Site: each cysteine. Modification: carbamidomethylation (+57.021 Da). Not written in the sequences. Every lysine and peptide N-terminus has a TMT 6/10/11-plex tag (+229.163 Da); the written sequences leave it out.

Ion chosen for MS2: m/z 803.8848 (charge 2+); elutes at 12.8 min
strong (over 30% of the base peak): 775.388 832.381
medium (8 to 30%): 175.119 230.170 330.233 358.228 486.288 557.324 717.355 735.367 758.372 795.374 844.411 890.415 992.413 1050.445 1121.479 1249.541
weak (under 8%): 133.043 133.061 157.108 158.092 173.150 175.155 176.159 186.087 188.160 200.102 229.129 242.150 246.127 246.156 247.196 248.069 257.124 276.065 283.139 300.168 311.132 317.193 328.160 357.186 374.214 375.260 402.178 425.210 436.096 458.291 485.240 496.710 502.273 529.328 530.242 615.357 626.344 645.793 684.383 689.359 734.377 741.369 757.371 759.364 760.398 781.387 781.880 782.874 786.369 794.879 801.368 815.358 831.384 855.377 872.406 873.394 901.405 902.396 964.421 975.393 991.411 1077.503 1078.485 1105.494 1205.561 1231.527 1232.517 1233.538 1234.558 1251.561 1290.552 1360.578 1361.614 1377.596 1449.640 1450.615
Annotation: 133.043 is imm C(cam), 157.108 is y1-H2O+, 158.092 is y1-NH3+, 175.119 is y1+, 186.087 is internal QG, 200.102 is internal QA, 229.129 is y2-NH3+, 230.170 is whole tag, 242.150 is internal IQ, 246.156 is y2+, 248.069 is internal CN(deam)-CO, 257.124 is internal QGA, 276.065 is internal CN(deam), 300.168 is y3-NH3+, 317.193 is y3+, 328.160 is internal QGAA, 330.233 is a1+, 357.186 is y4-NH3+, 358.228 is b1+, 374.214 is y4+, 402.178 is internal CIQ, 436.096 is internal CN(deam)C, 458.291 is a2+, 486.288 is b2+, 502.273 is y5+, 529.328 is a3+, 557.324 is b3+, 615.357 is y6+, 689.359 is a4+, 717.355 is b4+, 775.388 is y7+, 794.879 is p-H2O++, 795.374 is p-NH3++, 815.358 is b5-NH3+, 832.381 is b5+, 873.394 is y8-NH3+, 890.415 is y8+, 964.421 is a6+, 975.393 is b6-NH3+, 992.413 is b6+, 1050.445 is y9+, 1077.503 is a7+, 1105.494 is b7+, 1121.479 is y10+, 1232.517 is y11-NH3+, 1249.541 is y11+, 1361.614 is b10+
Putative peptide: QQACN(deam)CIQGAAR (confidence 99%)
Modifications: deamidation on N5
Elemental formula: C60[13C]4H108N21[15N]O22S2
Error: -0.3 ppm
Bonds covered: 11 of 11
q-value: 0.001
Precursor neutral mass: 1605.755 Da

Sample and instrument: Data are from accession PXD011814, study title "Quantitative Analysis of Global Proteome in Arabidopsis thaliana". The sample material stems from Arabidopsis thaliana. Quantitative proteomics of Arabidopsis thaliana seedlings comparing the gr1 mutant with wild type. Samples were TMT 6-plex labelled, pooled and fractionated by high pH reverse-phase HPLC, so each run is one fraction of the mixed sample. Recorded for this sample: material: seedling. Protein digestion was performed with trypsin. Instrument: Q Exactive (fragmentation by HCD).